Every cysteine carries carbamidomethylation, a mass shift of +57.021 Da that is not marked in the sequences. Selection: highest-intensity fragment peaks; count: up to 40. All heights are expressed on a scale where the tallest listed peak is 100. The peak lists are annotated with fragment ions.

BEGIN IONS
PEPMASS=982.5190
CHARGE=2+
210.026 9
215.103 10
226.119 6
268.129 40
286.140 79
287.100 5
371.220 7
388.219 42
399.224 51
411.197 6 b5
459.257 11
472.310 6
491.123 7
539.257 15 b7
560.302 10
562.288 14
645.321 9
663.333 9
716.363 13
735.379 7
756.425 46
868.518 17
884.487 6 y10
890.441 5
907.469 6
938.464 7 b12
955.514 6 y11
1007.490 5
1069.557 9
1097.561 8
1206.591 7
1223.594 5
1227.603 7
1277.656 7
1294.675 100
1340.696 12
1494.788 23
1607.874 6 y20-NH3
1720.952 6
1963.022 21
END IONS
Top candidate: GQPGAAGVAAGTAAVPAATAAGAR
Reliability: 60%

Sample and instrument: Species listed for the study: Chlamydomonas reinhardtii and Saccharomyces cerevisiae. Recorded for this sample: material: cell lysate; medium: full medium with 2% glucose; extract: GFP-Trap co-immunoprecipitation, on-bead tryptic digest. Digest: trypsin. The experiment used Q Exactive HF as its mass spectrometer. Fragments with a clear isotope pattern were recalculated as singly charged ions.